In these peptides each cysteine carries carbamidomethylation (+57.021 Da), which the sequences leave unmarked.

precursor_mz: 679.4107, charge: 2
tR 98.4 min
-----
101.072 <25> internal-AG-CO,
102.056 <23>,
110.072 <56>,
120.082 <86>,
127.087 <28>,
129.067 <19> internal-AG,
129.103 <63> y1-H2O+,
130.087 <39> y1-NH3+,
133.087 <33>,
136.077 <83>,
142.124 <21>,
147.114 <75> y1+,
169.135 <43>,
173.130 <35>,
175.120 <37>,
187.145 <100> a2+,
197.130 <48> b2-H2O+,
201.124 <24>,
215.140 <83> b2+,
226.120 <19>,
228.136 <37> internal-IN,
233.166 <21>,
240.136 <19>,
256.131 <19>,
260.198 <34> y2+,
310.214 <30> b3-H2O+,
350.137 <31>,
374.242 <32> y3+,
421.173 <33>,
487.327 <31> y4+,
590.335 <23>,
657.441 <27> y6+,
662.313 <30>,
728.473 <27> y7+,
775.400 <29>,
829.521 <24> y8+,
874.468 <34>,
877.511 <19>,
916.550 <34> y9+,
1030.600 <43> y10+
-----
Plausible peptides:
1) LTINSTAGIINIK: 99%
Modifications: none | Molecular formula: C60H108N16O19 | Monoisotopic mass: 1356.7977 Da | Mass error: +6.8 ppm | Matched intensity: 51% | Backbone bonds with an ion: 10 of 12 | Source protein: Large ribosomal subunit protein mL49 (IMG2, A0A1D8PM86) | Organism: Candida albicans | Neutral mass: 1356.807 Da | Order not fixed by the main ion series: L1-T2, G8-I9

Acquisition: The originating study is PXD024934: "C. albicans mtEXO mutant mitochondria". In terms of species, the sample is from Candida albicans. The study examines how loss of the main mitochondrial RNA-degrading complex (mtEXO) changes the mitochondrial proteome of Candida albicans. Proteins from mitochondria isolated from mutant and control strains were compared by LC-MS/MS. The digestion used trypsin. Peptides were fragmented with HCD and the spectra were recorded on LTQ Orbitrap Elite.